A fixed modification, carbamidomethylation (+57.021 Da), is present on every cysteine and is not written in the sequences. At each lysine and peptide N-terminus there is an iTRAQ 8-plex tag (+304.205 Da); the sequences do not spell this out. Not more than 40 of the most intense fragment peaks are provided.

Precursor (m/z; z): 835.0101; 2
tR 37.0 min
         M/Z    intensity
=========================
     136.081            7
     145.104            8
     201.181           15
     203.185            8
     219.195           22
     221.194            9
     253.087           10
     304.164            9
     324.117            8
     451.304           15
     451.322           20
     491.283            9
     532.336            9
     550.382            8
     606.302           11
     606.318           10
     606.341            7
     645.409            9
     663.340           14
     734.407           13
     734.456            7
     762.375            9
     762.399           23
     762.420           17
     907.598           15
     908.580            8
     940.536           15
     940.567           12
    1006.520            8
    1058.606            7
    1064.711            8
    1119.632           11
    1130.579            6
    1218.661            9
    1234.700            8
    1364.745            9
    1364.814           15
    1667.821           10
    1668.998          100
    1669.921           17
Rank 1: WDGVPFLVK
P(correct): 0.99
Alternatives: nothing close
Mods: only the fixed ones
Elemental formula: C67[13C]14H125N17[15N]2O18
Theoretical neutral mass: 1667.9860 Da
Share of listed intensity explained: 28%
Bond coverage: 7 of 8
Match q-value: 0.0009
Protein match: Glucose-6-phosphate 1-dehydrogenase (Ahy_A06g027291, A0A445CN56)
Residues: 942-950
Organism: Arachis hypogaea
Neutral mass: 1668.006 Da
Ion assignments:
- y1, 451.322
- b1, 491.283
- y7^2, 532.336
- y2, 550.382
- b2, 606.318
- b3, 663.340
- a4, 734.407
- b4, 762.399
- y5, 907.598
- b6, 1006.520
- b7, 1119.632
- b8, 1218.661

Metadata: Taxon: Arachis hypogaea. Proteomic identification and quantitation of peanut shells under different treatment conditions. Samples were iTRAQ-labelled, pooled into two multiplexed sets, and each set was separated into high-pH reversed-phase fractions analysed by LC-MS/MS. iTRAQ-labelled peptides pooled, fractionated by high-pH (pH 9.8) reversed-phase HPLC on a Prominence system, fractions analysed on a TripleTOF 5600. Recorded for this sample: run type: fraction series; material: shell; extract: high-pH reversed-phase peptide fraction; itraq channels: mixed treatment conditions. The proteins were cleaved with trypsin. Source instrument: TripleTOF 5600.